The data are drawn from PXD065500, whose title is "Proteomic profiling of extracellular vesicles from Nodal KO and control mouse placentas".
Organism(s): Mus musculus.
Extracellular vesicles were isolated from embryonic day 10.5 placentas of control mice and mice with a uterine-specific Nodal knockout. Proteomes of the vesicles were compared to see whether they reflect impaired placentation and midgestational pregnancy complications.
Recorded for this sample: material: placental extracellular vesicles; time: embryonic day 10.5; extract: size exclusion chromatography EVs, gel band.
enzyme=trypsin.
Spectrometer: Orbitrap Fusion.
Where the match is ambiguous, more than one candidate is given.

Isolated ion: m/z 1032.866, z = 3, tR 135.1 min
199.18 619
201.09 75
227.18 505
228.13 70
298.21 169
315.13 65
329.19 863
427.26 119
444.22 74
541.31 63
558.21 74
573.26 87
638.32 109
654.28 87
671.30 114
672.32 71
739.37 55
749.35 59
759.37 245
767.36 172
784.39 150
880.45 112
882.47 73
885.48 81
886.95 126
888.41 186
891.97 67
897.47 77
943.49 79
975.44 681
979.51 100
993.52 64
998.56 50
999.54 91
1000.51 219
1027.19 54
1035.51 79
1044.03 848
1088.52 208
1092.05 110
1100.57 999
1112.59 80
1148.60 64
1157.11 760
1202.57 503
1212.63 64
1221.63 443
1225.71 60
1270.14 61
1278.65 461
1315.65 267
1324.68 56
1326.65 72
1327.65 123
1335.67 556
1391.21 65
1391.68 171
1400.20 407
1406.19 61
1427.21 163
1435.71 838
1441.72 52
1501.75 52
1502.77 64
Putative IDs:
* LLAENNEIISNIRDSVINLSESVEDGPR 99%
Elemental formula: C130H218N38O49 | Cleavages seen: 21 of 27 | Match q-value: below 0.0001 | Protein: Alpha-mannosidase 2 (Man2a1, P27046) | Location: 61-88 | Protein's organism: Mus musculus | Precursor neutral mass: 3095.576 Da
Fragment annotation: y3 +GPR = 329.19; y4 +D = 444.22; y5 +E = 573.26; y7 +SV = 759.37; y8 +E = 888.41; y9 +S = 975.44; y10 +L = 1088.52; y11 +N = 1202.57; y12 +I = 1315.65; y14 +SV = 1501.75; y16 2+ +RD = 886.95; y17 2+ +I = 943.49; y18 2+ +N = 1000.51; y19 2+ +S = 1044.03; y20 2+ +I = 1100.57; y21 2+ +I = 1157.11; y22 2+ +E = 1221.63; y23 2+ +N = 1278.65; y24 2+ +N = 1335.67; y25 2+ +E = 1400.20; y26 2+ +A = 1435.71; b2 +LL = 227.18; b3 +A = 298.21; b4 +E = 427.26; b5 +N = 541.31; b7 +NE = 784.39; b8 +I = 897.47; y19-NH3 2+ = 1035.51; y20-NH3 2+ = 1092.05; y21-NH3 2+ = 1148.60; y22-H2O 2+ = 1212.63; y23-NH3 2+ = 1270.14; y25-NH3 2+ = 1391.68; y26-NH3 2+ = 1427.21; b6-NH3 = 638.32; b7-NH3 = 767.36; b8-NH3 = 880.45; b9-NH3 = 993.52; b16-H2O 2+ = 882.47; a2 = 199.18; prec-NH3 3+ = 1027.19; int AE = 201.09; int NI = 228.13; int AEN = 315.13; y14 M+1 = 1502.77